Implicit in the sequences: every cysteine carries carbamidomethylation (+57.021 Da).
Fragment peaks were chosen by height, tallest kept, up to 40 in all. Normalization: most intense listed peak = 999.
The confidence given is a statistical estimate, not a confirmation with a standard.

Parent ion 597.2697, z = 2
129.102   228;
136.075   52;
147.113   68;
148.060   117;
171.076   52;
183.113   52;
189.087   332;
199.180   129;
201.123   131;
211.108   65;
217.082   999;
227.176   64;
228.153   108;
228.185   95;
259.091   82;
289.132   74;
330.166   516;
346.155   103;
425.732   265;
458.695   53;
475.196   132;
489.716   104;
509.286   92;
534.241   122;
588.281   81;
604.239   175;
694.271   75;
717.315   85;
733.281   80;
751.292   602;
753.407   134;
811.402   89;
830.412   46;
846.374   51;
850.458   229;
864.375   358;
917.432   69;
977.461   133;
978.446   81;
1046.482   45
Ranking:
  SELLGCKEEE, 99%
Modified residues: only the fixed ones; Formula: C48H80N12O21S; Mass error: -2.8 ppm; Share of listed intensity explained: 63%; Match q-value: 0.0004; Protein match: EGF-like repeat and discoidin I-like domain-containing protein 3 (EDIL3, F6VKK6); Protein positions: 472-481; Species: Equus caballus; Precursor neutral mass: 1192.525 Da; Order taken from the database: S1-E2, K7-E8
Annotated peaks:
129.102   228 "unknown";
136.075   52 "unknown";
147.113   68 "unknown";
148.060   117 "y(1)";
171.076   52 "unknown";
183.113   52 "unknown";
189.087   332 "a(2)";
199.180   129 "internal LL-CO";
201.123   131 "unknown";
211.108   65 "unknown";
217.082   999 "b(2)";
227.176   64 "internal LL";
228.153   108 "unknown";
228.185   95 "unknown";
259.091   82 "y(2)-H2O";
289.132   74 "internal CK";
330.166   516 "b(3)";
346.155   103 "internal GCK";
425.732   265 "unknown";
458.695   53 "unknown";
475.196   132 "internal GCKE";
489.716   104 "unknown";
509.286   92 "unknown";
534.241   122 "y(4)";
588.281   81 "unknown";
604.239   175 "unknown";
694.271   75 "y(5)";
717.315   85 "unknown";
733.281   80 "y(6)-H2O";
751.292   602 "y(6)";
753.407   134 "unknown";
811.402   89 "unknown";
830.412   46 "unknown";
846.374   51 "unknown";
850.458   229 "unknown";
864.375   358 "y(7)";
917.432   69 "b(8)";
977.461   133 "y(8)";
978.446   81 "unknown";
1046.482   45 "b(9)"

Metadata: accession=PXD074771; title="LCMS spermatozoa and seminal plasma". Sample species: Equus caballus. Conditions of this sample: material: spermatozoa (semen pellet). enzyme=trypsin. Spectra were recorded on Q Exactive HF using HCD fragmentation.